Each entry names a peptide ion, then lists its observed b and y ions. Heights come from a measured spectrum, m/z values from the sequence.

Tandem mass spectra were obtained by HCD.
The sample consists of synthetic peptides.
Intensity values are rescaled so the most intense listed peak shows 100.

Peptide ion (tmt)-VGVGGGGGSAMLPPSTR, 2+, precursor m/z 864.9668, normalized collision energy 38
175.119 ... 100 y1
276.167 ... 16 y2
329.239 ... 86 b1
386.260 ... 95 b2
460.251 ... 30 y4
485.328 ... 33 b3
542.350 ... 15 b4
557.304 ... 96 y5
599.371 ... 14 b5
656.393 ... 17 b6
670.388 ... 16 y6
713.414 ... 13 b7
770.436 ... 19 b8
857.468 ... 50 b9
872.466 ... 15 y8
928.505 ... 84 b10
959.498 ... 7 y9
1016.519 ... 12 y10
1059.545 ... 47 b11
1130.562 ... 7 y12
1172.630 ... 12 b12
1244.605 ... 24 y14
1400.695 ... 34 y16
1554.815 ... 11 b16

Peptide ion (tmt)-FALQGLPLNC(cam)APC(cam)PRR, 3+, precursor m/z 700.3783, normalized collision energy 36
175.119 ... 35 y1
214.640 ... 6 y3++
343.182 ... 11 y5++
377.239 ... 17 b1
378.700 ... 6 y6++
428.273 ... 4 y3
448.276 ... 28 b2
458.716 ... 5 y7++
515.737 ... 6 y8++
561.360 ... 33 b3
572.279 ... 2 y9++
620.806 ... 43 y10++
677.348 ... 5 y11++
685.356 ... 18 y5
689.418 ... 23 b4
705.858 ... 11 y12++
746.440 ... 100 b5
756.393 ... 6 y6
769.888 ... 7 y13++
826.430 ... 13 y14++
859.524 ... 78 b6
861.948 ... 23 y15++
916.424 ... 7 y7
963.008 ... 19 b15++
1030.467 ... 8 y8
1069.661 ... 6 b8
1143.551 ... 5 y9
1183.704 ... 3 b9
1240.604 ... 16 y10
1410.709 ... 2 y12
1414.771 ... 2 b11

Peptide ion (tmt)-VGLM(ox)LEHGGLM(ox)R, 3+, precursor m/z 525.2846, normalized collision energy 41
175.119 ... 19 y1
329.239 ... 12 b1
343.674 ... 11 y6++
386.260 ... 32 b2
492.260 ... 3 y4
499.344 ... 100 b3
513.286 ... 3 b7++
541.797 ... 4 b8++
549.281 ... 19 y5
570.308 ... 5 b9++
646.380 ... 35 b4
686.340 ... 7 y6
759.464 ... 8 b5
815.383 ... 3 y7
888.506 ... 7 b6

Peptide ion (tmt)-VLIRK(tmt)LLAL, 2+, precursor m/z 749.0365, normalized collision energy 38
329.239 ... 31 b1
442.323 ... 22 b2
471.837 ... 4 y6++
534.887 ... 16 b5++
555.407 ... 10 b3
584.921 ... 9 y8++
591.429 ... 50 b6++
647.971 ... 100 b7++
683.489 ... 81 b8++
711.508 ... 12 b4
786.565 ... 13 y5
942.666 ... 8 y6
1055.750 ... 8 y7
1168.834 ... 16 y8

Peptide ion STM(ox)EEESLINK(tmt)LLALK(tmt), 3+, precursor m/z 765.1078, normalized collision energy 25
189.087 ... 2 b2
336.122 ... 5 b3
376.276 ... 54 y1
465.165 ... 9 b4
489.360 ... 49 y2
560.397 ... 100 y3
572.415 ... 14 y6++
594.208 ... 14 b5
629.437 ... 59 y7++
673.481 ... 80 y4
685.979 ... 45 y8++
723.250 ... 10 b6
742.521 ... 18 y9++
754.379 ... 60 b11++
786.037 ... 43 y10++
786.565 ... 66 y5
810.282 ... 6 b7
810.921 ... 31 b12++
850.558 ... 47 y11++
867.463 ... 18 b13++
902.982 ... 12 b14++
915.079 ... 24 y12++
923.366 ... 13 b8
959.524 ... 7 b15++
979.601 ... 42 y13++
1036.450 ... 12 b9
1053.118 ... 7 y14++

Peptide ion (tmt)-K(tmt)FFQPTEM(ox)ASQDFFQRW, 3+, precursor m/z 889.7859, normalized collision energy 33
205.097 ... 3 y1
294.218 ... 5 b1++
361.198 ... 6 y2
367.752 ... 10 b2++
441.286 ... 31 b3++
489.257 ... 5 y3
505.315 ... 100 b4++
553.842 ... 5 b5++
587.428 ... 6 b1
604.366 ... 21 b6++
636.325 ... 7 y4
668.887 ... 33 b7++
734.497 ... 4 b2
742.405 ... 12 b8++
777.923 ... 6 b9++
783.394 ... 29 y5
821.439 ... 3 b10++
829.867 ... 4 y13++
881.565 ... 8 b3
898.421 ... 9 y6
942.982 ... 6 b12++
1009.624 ... 19 b4
1016.516 ... 1 b13++
1026.479 ... 7 y7
1113.511 ... 13 y8
1184.548 ... 10 y9
1207.724 ... 1 b6
1331.584 ... 2 y10
1336.767 ... 2 b7
1460.626 ... 1 y11
1658.727 ... 1 y13

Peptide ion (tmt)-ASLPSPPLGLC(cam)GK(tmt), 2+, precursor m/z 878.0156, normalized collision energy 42
301.207 ... 38 b1
376.276 ... 12 y1
388.239 ... 100 b2
433.297 ... 17 y2
487.289 ... 3 y7++
501.323 ... 39 b3
535.815 ... 12 y8++
593.328 ... 24 y3
598.376 ... 4 b4
685.408 ... 12 b5
706.412 ... 6 y4
763.433 ... 16 y5
876.517 ... 4 y6
973.570 ... 14 y7
1049.619 ... 1 b9
1070.623 ... 20 y8
1157.655 ... 2 y9
1254.708 ... 3 y10

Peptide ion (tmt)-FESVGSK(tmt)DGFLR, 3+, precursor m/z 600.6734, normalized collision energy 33
175.119 ... 40 y1
288.203 ... 1 y2
377.239 ... 7 b1
482.793 ... 1 y6++
492.293 ... 74 y4
506.281 ... 10 b2
526.309 ... 3 y7++
554.819 ... 8 y8++
593.313 ... 10 b3
597.350 ... 8 b7++
604.353 ... 4 y9++
607.320 ... 3 y5
647.869 ... 17 y10++
654.864 ... 100 b8++
683.374 ... 15 b9++
692.382 ... 4 b4
712.391 ... 10 y11++
749.403 ... 3 b5
756.909 ... 25 b10++
813.451 ... 19 b11++
836.435 ... 1 b6

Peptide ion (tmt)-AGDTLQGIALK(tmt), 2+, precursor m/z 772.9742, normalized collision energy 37
301.207 ... 22 b1
358.229 ... 9 b2
376.276 ... 64 y1
473.256 ... 100 b3
489.360 ... 36 y2
560.397 ... 50 y3
574.303 ... 35 b4
673.481 ... 10 y4
687.387 ... 29 b5
730.502 ... 39 y5
815.446 ... 32 b6
858.561 ... 18 y6
872.468 ... 41 b7
971.645 ... 9 y7
985.552 ... 29 b8
1056.589 ... 25 b9
1072.693 ... 20 y8
1169.673 ... 12 b10
1187.720 ... 5 y9
1244.741 ... 8 y10

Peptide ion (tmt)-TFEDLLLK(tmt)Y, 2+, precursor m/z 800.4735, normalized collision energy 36
331.218 ... 29 b1
478.286 ... 12 b2
539.339 ... 43 y2
607.329 ... 19 b3
652.423 ... 34 y3
709.937 ... 30 b8++
722.356 ... 100 b4
765.507 ... 20 y4
835.440 ... 50 b5
878.591 ... 34 y5
948.524 ... 51 b6
993.618 ... 13 y6
1061.608 ... 29 b7
1122.661 ... 8 y7
1269.729 ... 12 y8